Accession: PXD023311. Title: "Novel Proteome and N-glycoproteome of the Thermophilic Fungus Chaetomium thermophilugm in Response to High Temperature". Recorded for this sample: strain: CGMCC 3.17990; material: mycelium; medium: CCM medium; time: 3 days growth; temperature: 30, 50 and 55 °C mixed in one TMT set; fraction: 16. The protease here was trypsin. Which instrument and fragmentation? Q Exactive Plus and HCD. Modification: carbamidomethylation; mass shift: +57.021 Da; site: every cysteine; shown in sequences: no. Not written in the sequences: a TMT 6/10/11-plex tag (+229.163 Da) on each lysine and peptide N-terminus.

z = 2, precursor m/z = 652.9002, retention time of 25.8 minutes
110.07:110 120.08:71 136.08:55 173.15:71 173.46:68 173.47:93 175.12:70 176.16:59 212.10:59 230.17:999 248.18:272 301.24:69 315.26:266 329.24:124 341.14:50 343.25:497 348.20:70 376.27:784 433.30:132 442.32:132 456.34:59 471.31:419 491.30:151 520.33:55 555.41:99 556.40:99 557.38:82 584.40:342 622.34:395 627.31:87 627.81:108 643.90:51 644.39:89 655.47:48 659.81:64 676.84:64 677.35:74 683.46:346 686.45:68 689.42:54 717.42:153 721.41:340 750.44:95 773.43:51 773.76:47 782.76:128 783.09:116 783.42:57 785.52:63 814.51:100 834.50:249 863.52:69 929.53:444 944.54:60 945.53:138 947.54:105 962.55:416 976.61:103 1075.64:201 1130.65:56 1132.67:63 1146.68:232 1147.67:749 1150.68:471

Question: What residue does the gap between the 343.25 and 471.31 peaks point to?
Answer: Here the gap is 128.06, a match for glutamine (Q) with its residue mass of 128.06.

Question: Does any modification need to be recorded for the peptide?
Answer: No modifications to list.

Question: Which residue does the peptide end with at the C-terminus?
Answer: K, lysine.

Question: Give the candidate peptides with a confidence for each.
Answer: IQLVMDK, high

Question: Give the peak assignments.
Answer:
m/z 230.17: intact tag
m/z 315.26: a1+
m/z 343.25: b1+
m/z 376.27: y1+
m/z 471.31: b2+
m/z 491.30: y2+
m/z 556.40: a3+
m/z 584.40: b3+
m/z 622.34: y3+
m/z 643.90: prec-H2O++
m/z 644.39: prec-NH3++
m/z 655.47: a4+
m/z 683.46: b4+
m/z 721.41: y4+
m/z 814.51: b5+
m/z 834.50: y5+
m/z 929.53: b6+
m/z 944.54: y6-H2O+
m/z 945.53: y6-NH3+
m/z 962.55: y6+

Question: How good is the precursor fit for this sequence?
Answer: A theoretical m/z of 652.9042 puts the error at -6.2 ppm.

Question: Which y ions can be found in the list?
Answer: y1, y2, y3, y4, y5 and y6.

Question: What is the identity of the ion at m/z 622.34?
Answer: The ion observed at m/z 622.34 is y3+. It represents the last 3 residues (MDK), charge 1+.